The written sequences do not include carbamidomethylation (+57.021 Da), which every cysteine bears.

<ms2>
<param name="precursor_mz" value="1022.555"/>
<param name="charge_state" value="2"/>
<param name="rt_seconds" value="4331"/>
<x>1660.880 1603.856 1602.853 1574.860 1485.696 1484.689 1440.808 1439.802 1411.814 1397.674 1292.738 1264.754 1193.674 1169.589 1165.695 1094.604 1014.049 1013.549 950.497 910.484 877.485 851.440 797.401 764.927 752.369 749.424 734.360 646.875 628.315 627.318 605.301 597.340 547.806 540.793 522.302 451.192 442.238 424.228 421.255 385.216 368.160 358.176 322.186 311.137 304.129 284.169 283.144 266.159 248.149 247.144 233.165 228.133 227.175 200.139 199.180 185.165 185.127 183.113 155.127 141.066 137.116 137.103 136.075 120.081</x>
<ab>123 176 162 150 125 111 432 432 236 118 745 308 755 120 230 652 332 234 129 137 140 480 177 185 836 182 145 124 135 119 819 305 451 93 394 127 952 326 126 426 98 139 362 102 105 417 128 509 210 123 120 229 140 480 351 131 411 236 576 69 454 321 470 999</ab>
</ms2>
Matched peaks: 120.08 [F immonium], 136.08 [Y immonium], 137.12 [y1-H2O+], 155.13 [y1+], 185.13 [int(LA)], 199.18 [a2+], 227.18 [b2+], 247.14 [int(VF)], 266.16 [y2-H2O+], 283.14 [int(FY-CO)], 284.17 [y2+], 311.14 [int(FY)], 368.16 [int(FYG)], 385.22 [y3+], 424.23 [y4-H2O+], 442.24 [y4+], 547.81 [b10++], 597.34 [b11++], 605.30 [y5+], 646.88 [b12++], 734.36 [y6-H2O+], 752.37 [y6+], 764.93 [y13++], 797.40 [b7+], 851.44 [y7+], 910.48 [b8+], 950.50 [y8+], 1013.55 [prec-H2O++], 1014.05 [prec-NH3++], 1094.60 [b10+], 1193.67 [b11+], 1264.75 [a12+], 1292.74 [b12+], 1411.81 [a13+], 1439.80 [b13+], 1440.81 [b13+ iso1]
Proposed peptide: IISSDR(+10)DLLAVVFYGTEK(+8) (0.99)
Mods: a heavy SILAC label on R6 and a heavy SILAC label on K18; Chemical formula: C80[13C]12H148N16[15N]6O29; Calculated monoisotopic mass: 2043.1007 Da; Intensity explained: 74%; Backbone bonds with an ion: 12 of 17; From protein: X-ray repair cross-complementing protein 6 (XRCC6, P12956); Protein positions: 75-92; Measured neutral mass: 2043.095 Da; Stretches of unproven order: S3-D5, R6-D7, L9-A10

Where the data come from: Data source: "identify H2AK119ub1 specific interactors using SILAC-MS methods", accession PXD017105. Origin (species): Homo sapiens. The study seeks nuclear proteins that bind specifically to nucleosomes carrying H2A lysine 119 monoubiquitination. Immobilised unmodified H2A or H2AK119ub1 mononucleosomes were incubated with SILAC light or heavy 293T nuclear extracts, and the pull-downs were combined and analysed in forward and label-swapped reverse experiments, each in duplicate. Experimental condition: strain: HEK293T; material: nuclear extract pull-down; extract: mononucleosome pull-down, in-gel digest; bait: H2AK119ub1 mononucleosome and unmodified H2A mononucleosome mixed. Digest: trypsin. Instrument = Q Exactive; fragmentation = HCD.